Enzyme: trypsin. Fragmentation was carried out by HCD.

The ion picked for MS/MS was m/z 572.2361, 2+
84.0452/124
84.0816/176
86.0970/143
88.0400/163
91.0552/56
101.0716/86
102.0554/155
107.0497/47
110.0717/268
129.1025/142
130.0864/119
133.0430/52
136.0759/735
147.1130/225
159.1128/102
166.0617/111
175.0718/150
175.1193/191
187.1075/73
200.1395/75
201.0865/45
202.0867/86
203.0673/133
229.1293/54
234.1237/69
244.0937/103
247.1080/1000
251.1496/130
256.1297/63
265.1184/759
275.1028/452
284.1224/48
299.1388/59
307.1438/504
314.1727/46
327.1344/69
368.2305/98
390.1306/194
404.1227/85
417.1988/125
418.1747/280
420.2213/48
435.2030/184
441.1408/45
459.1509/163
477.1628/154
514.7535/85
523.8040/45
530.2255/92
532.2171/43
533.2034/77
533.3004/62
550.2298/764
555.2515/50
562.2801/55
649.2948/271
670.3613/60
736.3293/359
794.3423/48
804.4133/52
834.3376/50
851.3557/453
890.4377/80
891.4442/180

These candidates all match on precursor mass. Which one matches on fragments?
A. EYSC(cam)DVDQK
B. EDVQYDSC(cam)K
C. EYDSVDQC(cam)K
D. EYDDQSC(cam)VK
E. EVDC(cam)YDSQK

The answer is EYDSVDQC(cam)K, option C. Totals of matched b and y ions: 2 for A, 2 for B, 7 for C, 3 for D and 1 for E.

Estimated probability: 0.99
Fragment ions: {"y1": 147.1130, "y2": 307.1438, "y3": 435.2030, "y4": 550.2298, "y5": 649.2948, "y6": 736.3293, "y7": 851.3557, "y1-H2O": 129.1025, "y1-NH3": 130.0864, "y3-NH3": 418.1747, "y4-H2O": 532.2171, "y4-NH3": 533.2034, "y7-NH3": 834.3376, "b2-H2O": 275.1028, "b3-H2O": 390.1306, "b4-H2O": 477.1628, "a1": 102.0554, "a2": 265.1184, "int(SV-CO)": 159.1128, "int(DS-CO)": 175.0718, "int(SV)": 187.1075, "int(DS)": 203.0673, "int(DQ)": 244.0937, "int(DQC(cam))": 404.1227, "imm. E-H2O": 84.0452, "imm. K-NH3": 84.0816, "imm. D": 88.0400, "imm. Q": 101.0716, "imm. C(cam)": 133.0430, "imm. Y": 136.0759}